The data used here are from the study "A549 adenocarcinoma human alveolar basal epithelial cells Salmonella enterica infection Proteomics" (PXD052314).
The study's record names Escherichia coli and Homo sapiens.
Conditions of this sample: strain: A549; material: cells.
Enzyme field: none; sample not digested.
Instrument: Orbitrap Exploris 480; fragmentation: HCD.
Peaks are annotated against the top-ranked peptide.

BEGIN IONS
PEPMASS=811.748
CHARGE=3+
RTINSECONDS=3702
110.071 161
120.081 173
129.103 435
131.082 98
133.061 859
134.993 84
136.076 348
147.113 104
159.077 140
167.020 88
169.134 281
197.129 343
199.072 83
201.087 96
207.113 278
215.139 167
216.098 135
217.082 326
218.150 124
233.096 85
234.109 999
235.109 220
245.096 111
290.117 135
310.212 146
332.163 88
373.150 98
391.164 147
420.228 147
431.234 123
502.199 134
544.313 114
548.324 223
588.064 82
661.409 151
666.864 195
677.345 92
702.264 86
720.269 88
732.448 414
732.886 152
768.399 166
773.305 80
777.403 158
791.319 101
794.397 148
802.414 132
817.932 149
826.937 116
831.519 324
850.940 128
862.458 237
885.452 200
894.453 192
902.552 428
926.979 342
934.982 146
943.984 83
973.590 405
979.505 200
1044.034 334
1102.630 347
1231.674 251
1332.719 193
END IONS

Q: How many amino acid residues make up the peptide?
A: Number of residues: 22.

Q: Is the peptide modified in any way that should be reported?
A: No.

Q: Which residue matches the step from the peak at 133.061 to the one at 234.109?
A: The gap amounts to 101.048; the matching residue is threonine (T) at residue mass 101.048.

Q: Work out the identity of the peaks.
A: 133.061 y1 +N, 234.109 y2 +T, 235.109 b2 +YA, 332.163 b3 +P, 431.234 b4 +V, 544.313 b5 +I, 794.397 b14 2+, 850.940 b15 2+ +L, 894.453 b16 2+ +S, 943.984 b17 2+ +V, 979.505 b18 2+ +A, 1044.034 b19 2+ +E, 216.098 y2-H2O, 217.082 y2-NH3, 885.452 b16-H2O 2+, 934.982 b17-H2O 2+, 207.113 a2, 310.212 PVI internal, 110.071 imm. H, 136.076 imm. Y

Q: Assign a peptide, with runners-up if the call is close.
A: YAPVISAEKAYHEQLSVAEITN, probability 0.99

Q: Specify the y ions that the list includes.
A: y1 and y2.

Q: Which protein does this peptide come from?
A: Tubulin alpha-1A chain (TUBA1A, Q71U36, Homo sapiens), residues 272 to 293 (other genes whose proteins hold it: 4).

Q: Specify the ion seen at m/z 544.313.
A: It is b5 at m/z 544.313: the first 5 residues (YAPVI), charge 1+.